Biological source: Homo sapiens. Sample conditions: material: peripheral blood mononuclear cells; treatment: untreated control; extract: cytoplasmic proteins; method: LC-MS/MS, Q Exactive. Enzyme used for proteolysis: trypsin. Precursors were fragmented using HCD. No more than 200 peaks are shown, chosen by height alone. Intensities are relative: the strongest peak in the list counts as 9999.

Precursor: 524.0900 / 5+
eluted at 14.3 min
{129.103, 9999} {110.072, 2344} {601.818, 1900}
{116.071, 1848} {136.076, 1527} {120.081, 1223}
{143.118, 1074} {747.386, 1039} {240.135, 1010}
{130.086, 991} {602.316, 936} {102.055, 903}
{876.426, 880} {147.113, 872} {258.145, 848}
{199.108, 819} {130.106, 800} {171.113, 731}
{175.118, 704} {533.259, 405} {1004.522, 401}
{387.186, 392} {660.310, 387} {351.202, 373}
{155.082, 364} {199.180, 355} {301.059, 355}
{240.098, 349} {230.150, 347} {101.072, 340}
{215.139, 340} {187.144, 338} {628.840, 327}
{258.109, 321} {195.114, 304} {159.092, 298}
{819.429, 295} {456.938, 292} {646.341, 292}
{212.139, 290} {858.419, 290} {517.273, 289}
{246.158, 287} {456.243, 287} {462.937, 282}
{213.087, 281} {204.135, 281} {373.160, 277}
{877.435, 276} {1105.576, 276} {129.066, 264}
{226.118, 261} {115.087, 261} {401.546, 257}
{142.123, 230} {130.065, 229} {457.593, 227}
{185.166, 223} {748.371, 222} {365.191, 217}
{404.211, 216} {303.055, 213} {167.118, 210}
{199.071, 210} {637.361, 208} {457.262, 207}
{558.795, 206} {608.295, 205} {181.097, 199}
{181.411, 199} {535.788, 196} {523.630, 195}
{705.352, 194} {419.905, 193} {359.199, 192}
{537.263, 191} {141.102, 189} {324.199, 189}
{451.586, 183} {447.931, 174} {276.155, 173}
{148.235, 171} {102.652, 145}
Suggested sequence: LKKTETQEKNTLPTKETIEQEK
Estimated probability: 0.90
Elemental formula: C112H194N30O41; Monoisotopic mass: 2615.4018 Da; Precursor mass error: +4.5 ppm; Explained intensity: 49%; Bond coverage: 10 of 21; From protein: Thymosin beta-10 (TMSB10, P63313); Location: 18-39; Measured neutral mass: 2615.414 Da; Order taken from the database: L1-L12
Peak labels:
101.072 → immonium Q
102.055 → immonium E
129.103 → y1-18
130.086 → y1-17
130.106 → y1-18 isotope
147.113 → y1
258.145 → y2-18
276.155 → y2
365.191 → y6-18^2
387.186 → y3-17
401.546 → y10^3
404.211 → y3
456.243 → int PTKE
533.259 → y4
601.818 → y10^2
602.316 → y10^2 isotope
646.341 → y5
747.386 → y6
858.419 → y7-18
876.426 → y7
877.435 → y7 isotope
1004.522 → y8
1105.576 → y9